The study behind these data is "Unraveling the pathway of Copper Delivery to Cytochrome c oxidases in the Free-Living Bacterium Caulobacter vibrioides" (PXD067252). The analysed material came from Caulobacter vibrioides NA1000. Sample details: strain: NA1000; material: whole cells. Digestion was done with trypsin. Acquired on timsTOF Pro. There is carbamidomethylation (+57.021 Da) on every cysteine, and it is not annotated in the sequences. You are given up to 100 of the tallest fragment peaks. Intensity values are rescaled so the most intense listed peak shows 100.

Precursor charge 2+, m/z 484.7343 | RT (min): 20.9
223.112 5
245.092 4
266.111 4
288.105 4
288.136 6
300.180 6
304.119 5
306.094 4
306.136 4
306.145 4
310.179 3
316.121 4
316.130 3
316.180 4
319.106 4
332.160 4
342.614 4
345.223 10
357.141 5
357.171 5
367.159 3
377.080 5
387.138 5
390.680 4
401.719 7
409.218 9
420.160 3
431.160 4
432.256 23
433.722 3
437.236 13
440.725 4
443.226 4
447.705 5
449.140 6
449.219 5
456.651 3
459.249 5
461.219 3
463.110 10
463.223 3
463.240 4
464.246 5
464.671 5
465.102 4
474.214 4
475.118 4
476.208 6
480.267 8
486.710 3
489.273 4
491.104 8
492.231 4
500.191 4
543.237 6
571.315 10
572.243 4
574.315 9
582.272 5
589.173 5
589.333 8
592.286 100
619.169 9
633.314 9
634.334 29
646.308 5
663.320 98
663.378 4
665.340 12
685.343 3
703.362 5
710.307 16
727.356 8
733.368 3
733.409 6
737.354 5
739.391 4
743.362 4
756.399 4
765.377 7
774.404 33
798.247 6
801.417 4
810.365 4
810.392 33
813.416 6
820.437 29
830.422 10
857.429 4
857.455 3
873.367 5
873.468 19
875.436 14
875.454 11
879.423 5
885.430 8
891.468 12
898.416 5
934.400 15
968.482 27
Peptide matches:
#1 ASFACSAVR | 99%
Mods: only the fixed ones | Share of listed intensity explained: 32% | Bonds covered: 6 of 8 | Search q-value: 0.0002 | Protein: Enoyl-CoA hydratase/isomerase (CCNA_03180, A0A0H3CBM9) | Taxon: Caulobacter vibrioides | Measured neutral mass: 967.454 Da
Peak labels:
345.223: y3 +AVR
432.256: y4 +S
592.286: y5 +C
663.320: y6 +A
332.160: y6++
810.392: y7 +F
449.219: y8++ +S
306.145: b3 +ASF
646.308: y6-NH3
879.423: y8-H2O
288.136: b3-H2O
319.106: int ACS